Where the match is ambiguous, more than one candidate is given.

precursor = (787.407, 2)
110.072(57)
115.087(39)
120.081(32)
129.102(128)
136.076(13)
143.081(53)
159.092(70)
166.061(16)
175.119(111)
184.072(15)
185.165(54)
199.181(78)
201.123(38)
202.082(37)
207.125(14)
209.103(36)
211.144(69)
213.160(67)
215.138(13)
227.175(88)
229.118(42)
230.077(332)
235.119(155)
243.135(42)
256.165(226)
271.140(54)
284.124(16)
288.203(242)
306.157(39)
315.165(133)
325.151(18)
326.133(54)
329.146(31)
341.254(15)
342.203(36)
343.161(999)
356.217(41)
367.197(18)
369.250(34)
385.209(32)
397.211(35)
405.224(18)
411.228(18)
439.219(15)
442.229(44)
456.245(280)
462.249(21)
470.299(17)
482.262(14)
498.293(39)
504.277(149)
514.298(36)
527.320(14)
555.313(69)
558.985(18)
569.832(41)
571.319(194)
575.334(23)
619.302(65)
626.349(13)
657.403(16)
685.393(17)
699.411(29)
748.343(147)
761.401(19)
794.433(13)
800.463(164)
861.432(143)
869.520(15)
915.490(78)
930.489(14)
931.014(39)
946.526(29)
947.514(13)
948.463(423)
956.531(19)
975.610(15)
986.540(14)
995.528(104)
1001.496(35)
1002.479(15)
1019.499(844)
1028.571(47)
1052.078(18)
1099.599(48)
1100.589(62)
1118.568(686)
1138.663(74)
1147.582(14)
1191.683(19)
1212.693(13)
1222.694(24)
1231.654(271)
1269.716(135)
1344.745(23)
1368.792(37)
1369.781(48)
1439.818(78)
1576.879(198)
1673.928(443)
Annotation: b(3) = 343.161, y(9) = 1019.499, y(10) = 1118.568, y(8) = 948.463, b(2) = 230.077, b(4) = 456.245, y(11) = 1231.654, y(2) = 288.203, y(4) = 504.277, y(6) = 748.343, y(7) = 861.432, a(3) = 315.165, y(1) = 175.119, internal-LL = 227.175, internal-LL-CO = 199.181, b(5) = 555.313, internal-LV = 213.160, y(5) = 619.302, b(3)-NH3 = 326.133, internal-LV-CO = 185.165, internal-DL = 229.118, internal-LE = 243.135, internal-SL = 201.123, a(2) = 202.082, internal-DLL = 342.203, y(9)-H2O = 1001.496, y(12) = 1344.745, b(3)-H2O = 325.151, y(9)-NH3 = 1002.479, b(4)-NH3 = 439.219, a(5) = 527.320, b(6) = 626.349, internal-LE-CO = 215.138
Match: NDLLVASLEDSEIR (prob. 99%)
Chemical formula: C66H112N18O26; Matched intensity: 61%; Bonds covered: 11 of 13; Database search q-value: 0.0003; Protein's organism: Nematostella vectensis; Residues whose order the peaks leave open: N1-D2, S11-E12

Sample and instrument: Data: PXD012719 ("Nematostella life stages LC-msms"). Taxonomy: Nematostella vectensis. The proteins were cleaved with trypsin. Acquisition was done on Q Exactive. Processing: isotope clusters collapsed and converted to charge 1; other peaks left as measured.